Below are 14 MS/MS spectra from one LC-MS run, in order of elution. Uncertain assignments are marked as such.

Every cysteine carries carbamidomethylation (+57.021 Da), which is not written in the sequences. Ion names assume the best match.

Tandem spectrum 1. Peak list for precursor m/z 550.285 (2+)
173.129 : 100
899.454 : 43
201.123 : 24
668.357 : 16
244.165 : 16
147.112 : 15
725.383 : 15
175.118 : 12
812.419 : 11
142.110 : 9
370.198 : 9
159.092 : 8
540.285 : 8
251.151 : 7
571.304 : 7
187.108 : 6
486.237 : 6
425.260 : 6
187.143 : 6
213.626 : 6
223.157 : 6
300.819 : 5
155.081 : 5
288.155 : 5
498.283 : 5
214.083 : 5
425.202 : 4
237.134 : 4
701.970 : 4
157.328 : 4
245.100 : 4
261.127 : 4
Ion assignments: a2 = 173.129 | y9 = 899.454 | b2 = 201.123 | y6 = 668.357 | y2 = 244.165 | y1 = 147.112 | y7 = 725.383 | y8 = 812.419 | y5 = 571.304 | int. GP = 155.081 | b3 = 288.155 | int. PPTE = 425.202
Match: SLSSGPPTEPK
Certainty: 99%

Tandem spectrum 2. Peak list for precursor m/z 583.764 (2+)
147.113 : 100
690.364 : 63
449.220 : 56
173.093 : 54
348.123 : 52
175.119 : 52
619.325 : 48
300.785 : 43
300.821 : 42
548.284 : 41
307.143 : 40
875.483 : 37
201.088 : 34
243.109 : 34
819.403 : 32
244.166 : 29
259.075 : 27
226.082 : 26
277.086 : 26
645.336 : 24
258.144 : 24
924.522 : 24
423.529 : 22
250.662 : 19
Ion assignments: y1 = 147.113 | y7 = 690.364 | y4 = 449.220 | a2 = 173.093 | b3 = 348.123 | y6 = 619.325 | y5 = 548.284 | y2 = 307.143 | b2 = 201.088 | y8 = 819.403 | int. EM[+15.9949]-H2O = 259.075 | int. EM[+15.9949] = 277.086
Match: AEM[+15.9949]EAAVAACK
Certainty: 99%

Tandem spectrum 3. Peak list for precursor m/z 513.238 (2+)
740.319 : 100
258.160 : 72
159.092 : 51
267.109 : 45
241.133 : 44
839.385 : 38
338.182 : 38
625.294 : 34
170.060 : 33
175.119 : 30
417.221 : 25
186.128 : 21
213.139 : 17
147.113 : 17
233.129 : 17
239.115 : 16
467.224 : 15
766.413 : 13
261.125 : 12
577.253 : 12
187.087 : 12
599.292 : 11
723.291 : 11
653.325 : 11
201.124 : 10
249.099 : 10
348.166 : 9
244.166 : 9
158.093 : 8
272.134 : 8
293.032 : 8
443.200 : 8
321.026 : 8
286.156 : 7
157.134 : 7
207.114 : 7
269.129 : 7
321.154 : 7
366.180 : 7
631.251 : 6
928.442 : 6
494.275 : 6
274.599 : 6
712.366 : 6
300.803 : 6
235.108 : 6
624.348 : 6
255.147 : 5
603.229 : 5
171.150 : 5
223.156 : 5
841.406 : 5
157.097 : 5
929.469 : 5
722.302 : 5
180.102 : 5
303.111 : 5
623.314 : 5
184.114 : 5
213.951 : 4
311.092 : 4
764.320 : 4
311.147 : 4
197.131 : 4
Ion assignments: y6 = 740.319 | a2 = 258.160 | immonium W = 159.092 | y7 = 839.385 | y2 = 338.182 | y5 = 625.294 | y1 = 175.119 | y3 = 467.224 | y6-NH3 = 723.291 | y1-NH3 = 158.093 | b2 = 286.156 | y2-NH3 = 321.154 | y6-H2O = 722.302
Match: WVDGTEYR
Certainty: 99%

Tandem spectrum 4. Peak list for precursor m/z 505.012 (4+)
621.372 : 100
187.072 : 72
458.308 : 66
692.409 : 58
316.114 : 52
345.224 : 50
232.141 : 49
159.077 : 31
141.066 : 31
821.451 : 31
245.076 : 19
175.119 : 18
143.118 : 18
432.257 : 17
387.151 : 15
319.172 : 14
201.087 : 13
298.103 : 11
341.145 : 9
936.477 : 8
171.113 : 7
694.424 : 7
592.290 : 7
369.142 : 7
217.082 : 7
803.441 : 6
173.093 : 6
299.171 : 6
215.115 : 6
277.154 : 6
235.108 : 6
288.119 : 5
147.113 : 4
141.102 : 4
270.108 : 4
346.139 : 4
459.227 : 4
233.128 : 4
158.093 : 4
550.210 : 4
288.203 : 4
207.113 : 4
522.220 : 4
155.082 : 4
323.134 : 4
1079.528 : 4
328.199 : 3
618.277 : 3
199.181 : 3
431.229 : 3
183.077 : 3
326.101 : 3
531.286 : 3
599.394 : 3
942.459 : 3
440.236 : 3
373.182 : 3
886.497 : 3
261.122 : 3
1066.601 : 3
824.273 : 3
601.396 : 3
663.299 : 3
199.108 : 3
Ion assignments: y1 = 175.119 | y1-NH3 = 158.093 | y3 = 440.236 | y7 = 886.497
Match: VPYYNIHPM[+15.9949]PVHLHQR
Certainty: 60%
Likely co-fragmented peptide: ADEAYLIGR/2 at m/z 504.26, with b2 = 187.072 | y2 = 232.141 | b3 = 316.114 | y3 = 345.224 | b4 = 387.151 | y4 = 458.308 | b5 = 550.210 | y5 = 621.372 | b6 = 663.299 | y6 = 692.409 | y7 = 821.451 | y8 = 936.477

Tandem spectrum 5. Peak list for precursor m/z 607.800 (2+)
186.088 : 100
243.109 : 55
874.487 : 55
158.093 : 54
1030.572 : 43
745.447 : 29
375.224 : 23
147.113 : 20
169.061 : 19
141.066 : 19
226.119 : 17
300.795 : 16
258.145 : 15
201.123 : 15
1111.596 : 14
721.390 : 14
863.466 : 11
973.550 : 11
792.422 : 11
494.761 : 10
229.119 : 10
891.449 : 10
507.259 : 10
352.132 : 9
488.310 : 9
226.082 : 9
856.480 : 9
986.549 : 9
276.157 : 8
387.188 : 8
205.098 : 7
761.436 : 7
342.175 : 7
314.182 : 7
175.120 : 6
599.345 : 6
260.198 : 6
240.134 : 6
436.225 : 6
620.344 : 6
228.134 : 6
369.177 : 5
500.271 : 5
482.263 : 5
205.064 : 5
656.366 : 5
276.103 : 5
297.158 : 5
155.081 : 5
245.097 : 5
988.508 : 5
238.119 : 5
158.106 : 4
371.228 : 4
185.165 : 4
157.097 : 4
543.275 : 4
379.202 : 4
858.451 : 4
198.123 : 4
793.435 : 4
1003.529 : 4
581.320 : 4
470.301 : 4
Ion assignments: y1 = 147.113 | y7 = 721.390 | y9 = 863.466 | y8 = 792.422 | y5 = 507.259 | b3 = 352.132 | b2 = 205.098 | y4 = 436.225 | y6 = 620.344 | y3 = 379.202 | y11-CH4SO = 1003.529
Match: FGM[+15.9949]AATLAGTMK
Certainty: 90%
Likely co-fragmented peptide: NAGVEGSLIVEK/2 at m/z 608.33, with b2 = 186.088 | b3 = 243.109 | y2 = 276.157 | b4 = 342.175 | y3 = 375.224 | y4 = 488.310 | y7 = 745.447 | y8 = 874.487 | y10 = 1030.572

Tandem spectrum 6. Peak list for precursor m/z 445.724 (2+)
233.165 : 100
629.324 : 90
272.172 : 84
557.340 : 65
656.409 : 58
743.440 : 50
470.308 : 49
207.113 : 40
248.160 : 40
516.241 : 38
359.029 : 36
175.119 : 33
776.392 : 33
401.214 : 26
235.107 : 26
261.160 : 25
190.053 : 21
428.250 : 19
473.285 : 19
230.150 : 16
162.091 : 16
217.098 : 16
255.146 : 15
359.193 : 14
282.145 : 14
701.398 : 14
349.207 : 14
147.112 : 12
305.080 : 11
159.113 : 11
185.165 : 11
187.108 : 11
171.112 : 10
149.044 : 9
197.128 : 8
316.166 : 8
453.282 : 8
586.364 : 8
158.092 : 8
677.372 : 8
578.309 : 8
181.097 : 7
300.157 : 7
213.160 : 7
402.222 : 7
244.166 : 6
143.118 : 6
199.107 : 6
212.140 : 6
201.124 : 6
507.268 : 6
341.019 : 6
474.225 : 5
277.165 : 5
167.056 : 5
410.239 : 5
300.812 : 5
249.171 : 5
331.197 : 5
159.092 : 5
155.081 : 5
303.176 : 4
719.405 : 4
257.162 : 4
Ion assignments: y1 = 175.119 | b1 = 190.053 | y5 = 473.285 | y7 = 701.398 | b2 = 305.080 | y6 = 586.364 | y1-NH3 = 158.092 | y3 = 303.176
Match: [+42.0106]-M[+15.9949]DLGLAGR
Certainty: 90%
Likely co-fragmented peptide: FSVSPVVR/2 at m/z 445.76, with b2 = 235.107 | y4 = 470.308 | y5 = 557.340 | y6 = 656.409 | y7 = 743.440

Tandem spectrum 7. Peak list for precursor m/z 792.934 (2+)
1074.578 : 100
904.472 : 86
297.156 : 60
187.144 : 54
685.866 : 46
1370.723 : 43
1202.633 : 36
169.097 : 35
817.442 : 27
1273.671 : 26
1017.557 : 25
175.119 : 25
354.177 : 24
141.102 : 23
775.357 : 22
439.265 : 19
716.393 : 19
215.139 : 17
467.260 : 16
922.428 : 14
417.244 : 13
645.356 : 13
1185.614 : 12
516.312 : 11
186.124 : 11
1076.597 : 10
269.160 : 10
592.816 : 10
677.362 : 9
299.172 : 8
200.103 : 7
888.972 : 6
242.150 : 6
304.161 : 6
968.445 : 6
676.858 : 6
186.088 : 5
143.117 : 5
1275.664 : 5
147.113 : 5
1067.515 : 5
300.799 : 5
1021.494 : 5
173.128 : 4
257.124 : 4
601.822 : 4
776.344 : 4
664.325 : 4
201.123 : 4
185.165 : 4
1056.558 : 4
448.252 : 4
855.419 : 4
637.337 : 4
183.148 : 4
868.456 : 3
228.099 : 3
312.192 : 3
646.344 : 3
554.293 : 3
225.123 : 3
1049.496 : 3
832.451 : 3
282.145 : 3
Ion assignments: y10 = 1074.578 | y8 = 904.472 | int. PAQ = 297.156 | a2 = 187.144 | y13++ = 685.866 | y13 = 1370.723 | y11 = 1202.633 | int. PA = 169.097 | y7 = 817.442 | y12 = 1273.671 | y9 = 1017.557 | y1 = 175.119 | int. PAQG = 354.177 | int. PA-CO = 141.102 | y6 = 716.393 | b2 = 215.139 | int. PAQGL = 467.260 | y3 = 417.244 | y5 = 645.356 | y11-NH3 = 1185.614 | y4 = 516.312 | y11-H2O++ = 592.816 | y13-H2O++ 13C = 677.362 | int. QGL = 299.172 | int. AQ = 200.103 | y2 = 304.161 | y13-H2O++ = 676.858 | int. QG = 186.088 | int. LS-CO = 173.128 | int. AQG = 257.124 | y11++ = 601.822 | int. LS = 201.123 | y10-H2O = 1056.558 | y12++ = 637.337 | b3 = 312.192 | int. PAQGLS = 554.293
Match: TLPAQGLSTAEVLER
Certainty: 99%

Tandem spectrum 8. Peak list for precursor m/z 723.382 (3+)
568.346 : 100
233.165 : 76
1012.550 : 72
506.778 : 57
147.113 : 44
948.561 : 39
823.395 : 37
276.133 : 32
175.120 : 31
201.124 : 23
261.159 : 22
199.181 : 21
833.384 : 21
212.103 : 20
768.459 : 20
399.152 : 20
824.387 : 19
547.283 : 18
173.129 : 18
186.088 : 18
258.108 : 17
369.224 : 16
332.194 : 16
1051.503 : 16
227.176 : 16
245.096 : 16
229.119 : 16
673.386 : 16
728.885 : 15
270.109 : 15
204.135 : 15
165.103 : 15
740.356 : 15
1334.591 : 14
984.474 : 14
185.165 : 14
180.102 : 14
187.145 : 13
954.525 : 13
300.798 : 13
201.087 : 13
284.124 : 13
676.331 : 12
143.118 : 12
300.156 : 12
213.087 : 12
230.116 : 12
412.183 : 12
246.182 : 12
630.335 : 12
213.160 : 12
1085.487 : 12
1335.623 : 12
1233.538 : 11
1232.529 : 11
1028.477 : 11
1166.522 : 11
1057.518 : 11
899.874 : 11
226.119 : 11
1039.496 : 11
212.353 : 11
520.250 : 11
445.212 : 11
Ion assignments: y5 = 568.346 | y9 = 1012.550 | y9++ = 506.778 | y1 = 147.113 | int. GAT-H2O = 212.103 | y7 = 768.459 | b3-H2O = 270.109 | b9-H2O = 740.356 | int. VEA = 300.156 | int. GAT = 230.116 | b5-H2O = 412.183 | y2 = 246.182 | b12 = 1057.518 | int. PM[+15.9949]SL = 445.212
Match: GTEAAGATVVEAVPM[+15.9949]SLPPQVK
Certainty: 90%

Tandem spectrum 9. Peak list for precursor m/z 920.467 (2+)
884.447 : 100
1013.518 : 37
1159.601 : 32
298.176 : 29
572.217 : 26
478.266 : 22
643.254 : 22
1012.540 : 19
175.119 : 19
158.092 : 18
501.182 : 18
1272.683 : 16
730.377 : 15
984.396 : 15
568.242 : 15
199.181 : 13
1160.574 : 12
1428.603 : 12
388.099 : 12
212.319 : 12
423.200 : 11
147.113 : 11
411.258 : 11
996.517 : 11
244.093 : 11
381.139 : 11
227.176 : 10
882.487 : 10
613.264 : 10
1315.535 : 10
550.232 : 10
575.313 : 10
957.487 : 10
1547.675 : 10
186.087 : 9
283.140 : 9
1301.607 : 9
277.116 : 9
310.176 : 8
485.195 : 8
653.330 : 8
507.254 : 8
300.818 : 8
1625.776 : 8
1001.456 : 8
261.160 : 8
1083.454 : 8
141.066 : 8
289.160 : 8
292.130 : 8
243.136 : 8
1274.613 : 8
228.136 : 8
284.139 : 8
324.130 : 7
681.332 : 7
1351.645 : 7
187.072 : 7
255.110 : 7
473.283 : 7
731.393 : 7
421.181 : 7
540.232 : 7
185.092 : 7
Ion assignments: y8 = 884.447 | y10 = 1159.601 | y9 = 1012.540 | y1 = 175.119 | y1-NH3 = 158.092 | y11 = 1272.683 | b5 = 568.242 | b5-H2O = 550.232 | y5 = 575.313 | a6 = 653.330 | b3 = 292.130 | b6 = 681.332 | b4-H2O = 421.181
Match: FGSFEIFKPPDELTGR
Certainty: 90%

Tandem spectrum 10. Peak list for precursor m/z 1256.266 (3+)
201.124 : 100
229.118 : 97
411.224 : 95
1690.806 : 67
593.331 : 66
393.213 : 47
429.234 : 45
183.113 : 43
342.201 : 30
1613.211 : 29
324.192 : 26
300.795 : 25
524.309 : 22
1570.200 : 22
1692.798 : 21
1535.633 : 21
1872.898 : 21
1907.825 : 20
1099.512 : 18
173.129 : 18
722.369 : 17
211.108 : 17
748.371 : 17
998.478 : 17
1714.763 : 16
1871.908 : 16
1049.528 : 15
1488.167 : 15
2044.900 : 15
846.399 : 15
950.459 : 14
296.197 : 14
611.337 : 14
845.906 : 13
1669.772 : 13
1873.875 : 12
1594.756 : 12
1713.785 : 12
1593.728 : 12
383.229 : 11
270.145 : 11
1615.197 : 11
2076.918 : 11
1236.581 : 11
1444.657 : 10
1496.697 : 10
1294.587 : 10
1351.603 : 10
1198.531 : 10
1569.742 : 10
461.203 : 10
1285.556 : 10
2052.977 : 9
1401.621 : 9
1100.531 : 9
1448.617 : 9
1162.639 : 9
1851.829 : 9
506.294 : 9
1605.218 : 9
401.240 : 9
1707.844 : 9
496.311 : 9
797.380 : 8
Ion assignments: a2 = 201.124 | b2 = 229.118 | b4-H2O = 411.224 | y14 = 1690.806 | y5 = 593.331 | b4 = 429.234 | b3 = 342.201 | y27++ = 1613.211 | b3-H2O = 324.192 | b5-H2O = 524.309 | y16 = 1907.825 | y9 = 1099.512 | y6 = 722.369 | b2-H2O = 211.108 | y8 = 998.478 | b10-H2O = 1049.528 | y25++ = 1488.167 | y17 = 2044.900 | b17-NH3++ = 950.459 | b6-H2O = 611.337 | y14++ = 845.906 | y28++ = 1669.772 | y13 = 1593.728 | y10 = 1236.581 | y24++ = 1444.657 | y12 = 1496.697 | y26++ = 1569.742 | a4 = 401.240 | y13++ = 797.380
Match: EVLSISYSSTNLEWLHGCPPPYHTFEEPSYVK
Certainty: 99%

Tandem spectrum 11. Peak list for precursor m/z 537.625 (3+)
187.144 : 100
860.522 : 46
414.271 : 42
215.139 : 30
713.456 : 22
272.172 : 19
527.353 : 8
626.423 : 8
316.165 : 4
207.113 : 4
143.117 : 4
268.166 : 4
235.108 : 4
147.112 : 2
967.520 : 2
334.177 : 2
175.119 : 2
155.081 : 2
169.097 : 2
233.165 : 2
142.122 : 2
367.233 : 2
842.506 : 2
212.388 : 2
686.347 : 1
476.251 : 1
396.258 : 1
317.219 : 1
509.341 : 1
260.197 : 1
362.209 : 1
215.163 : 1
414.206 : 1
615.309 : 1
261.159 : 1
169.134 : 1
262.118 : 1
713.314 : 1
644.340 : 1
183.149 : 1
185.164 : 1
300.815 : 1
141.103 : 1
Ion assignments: a2 = 187.144 | b2 = 215.139 | y2 = 272.172 | y9 = 967.520 | y1 = 175.119 | int. PA = 169.097 | int. LF-CO = 233.165 | y6 = 686.347 | b4 = 476.251 | b3 = 362.209 | y5 = 615.309 | int. LF = 261.159 | int. FN = 262.118 | b6 = 644.340 | int. PA-CO = 141.103
Match: TLFNPAPAIADLDPR
Certainty: 99%

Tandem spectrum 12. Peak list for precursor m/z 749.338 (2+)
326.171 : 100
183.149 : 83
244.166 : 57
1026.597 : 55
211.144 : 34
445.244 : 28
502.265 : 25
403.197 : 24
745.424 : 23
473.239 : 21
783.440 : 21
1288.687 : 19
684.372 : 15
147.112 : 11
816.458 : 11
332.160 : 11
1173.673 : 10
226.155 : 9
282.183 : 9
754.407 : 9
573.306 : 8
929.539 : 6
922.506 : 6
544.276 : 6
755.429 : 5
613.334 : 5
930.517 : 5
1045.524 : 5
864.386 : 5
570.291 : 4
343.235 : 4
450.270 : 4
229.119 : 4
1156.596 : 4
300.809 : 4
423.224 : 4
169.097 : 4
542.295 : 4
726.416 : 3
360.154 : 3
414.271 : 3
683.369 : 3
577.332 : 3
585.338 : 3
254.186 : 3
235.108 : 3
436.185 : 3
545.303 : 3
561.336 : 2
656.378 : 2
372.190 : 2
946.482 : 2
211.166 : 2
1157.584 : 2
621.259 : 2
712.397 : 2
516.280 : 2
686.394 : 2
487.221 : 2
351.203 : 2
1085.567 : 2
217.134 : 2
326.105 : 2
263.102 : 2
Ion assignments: y1 = 147.112 | y8 = 864.386 | y3 = 436.185 | b3 = 372.190 | y5 = 621.259 | b4 = 487.221
Match: [-17.0265]-QFLDFGSVNACEK
Certainty: 90%

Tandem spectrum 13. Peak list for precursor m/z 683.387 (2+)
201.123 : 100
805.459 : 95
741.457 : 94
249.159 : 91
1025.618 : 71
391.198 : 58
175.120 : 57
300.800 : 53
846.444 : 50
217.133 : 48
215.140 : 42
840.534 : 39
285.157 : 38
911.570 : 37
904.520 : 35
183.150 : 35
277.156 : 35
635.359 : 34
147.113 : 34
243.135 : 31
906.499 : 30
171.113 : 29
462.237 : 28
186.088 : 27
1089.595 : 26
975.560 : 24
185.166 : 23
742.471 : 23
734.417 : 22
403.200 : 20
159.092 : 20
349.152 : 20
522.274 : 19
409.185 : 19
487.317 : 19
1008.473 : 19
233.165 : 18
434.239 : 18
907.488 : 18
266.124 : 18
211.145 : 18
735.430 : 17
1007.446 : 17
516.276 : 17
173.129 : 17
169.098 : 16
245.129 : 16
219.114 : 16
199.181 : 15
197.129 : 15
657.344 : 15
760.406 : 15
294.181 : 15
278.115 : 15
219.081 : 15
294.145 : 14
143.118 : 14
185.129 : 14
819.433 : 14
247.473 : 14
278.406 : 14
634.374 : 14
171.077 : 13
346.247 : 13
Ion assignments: y7 = 805.459 | y7-CH4SO = 741.457 | a2 = 249.159 | b3 = 391.198 | y1 = 175.120 | y8-CH4SO = 840.534 | int. NAV = 285.157 | y9-CH4SO = 911.570 | y8 = 904.520 | b2 = 277.156 | y5 = 635.359 | b4 = 462.237 | y10 = 1089.595 | y9 = 975.560 | y6 = 734.417 | int. YNA = 349.152 | y4 = 522.274 | y3 = 409.185 | a4 = 434.239
Match: LYNAVAVLLSM[+15.9949]R
Certainty: 90%

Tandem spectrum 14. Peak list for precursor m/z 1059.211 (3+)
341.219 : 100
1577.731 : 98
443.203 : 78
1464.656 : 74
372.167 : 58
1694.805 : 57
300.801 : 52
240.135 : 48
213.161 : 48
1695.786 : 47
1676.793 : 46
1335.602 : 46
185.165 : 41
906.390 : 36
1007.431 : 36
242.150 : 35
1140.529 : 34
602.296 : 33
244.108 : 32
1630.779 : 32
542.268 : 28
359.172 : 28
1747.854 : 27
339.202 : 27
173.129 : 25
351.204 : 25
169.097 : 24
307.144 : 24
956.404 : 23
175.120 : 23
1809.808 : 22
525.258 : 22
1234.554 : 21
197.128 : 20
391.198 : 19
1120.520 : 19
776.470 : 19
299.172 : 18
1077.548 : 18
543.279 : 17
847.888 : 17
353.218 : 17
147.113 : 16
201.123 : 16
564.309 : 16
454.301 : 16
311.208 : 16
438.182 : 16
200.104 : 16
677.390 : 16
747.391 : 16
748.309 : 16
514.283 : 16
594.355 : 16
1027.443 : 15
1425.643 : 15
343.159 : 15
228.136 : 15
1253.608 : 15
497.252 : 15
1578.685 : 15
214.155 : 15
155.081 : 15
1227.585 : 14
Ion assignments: b3 = 341.219 | y16 = 1694.805 | b2 = 213.161 | y16-H2O = 1676.793 | a2 = 185.165 | int. LAG = 242.150 | y10 = 1140.529 | y5 = 602.296 | y8 = 956.404 | y17 = 1809.808 | y3 = 391.198 | int. QLG = 299.172 | y16++ = 847.888 | y1 = 147.113 | b4 = 454.301 | b6-H2O = 594.355 | y9 = 1027.443 | y13 = 1425.643 | int. DNL = 343.159 | y11 = 1253.608
Match: VIQLGTLVDNLTVDPATGDILAGCHPNPM[+15.9949]K
Certainty: 90%

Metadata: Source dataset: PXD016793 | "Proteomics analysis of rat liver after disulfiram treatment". Sample origin: Rattus norvegicus. Sample conditions: strain: Sprague-Dawley; material: liver; treatment: none (standard diet alone); dose: 0 mg/kg body weight; medium: standard diet; time: 12 weeks. Protease: trypsin. The mass spectrometer used was Q Exactive, with HCD as the fragmentation method.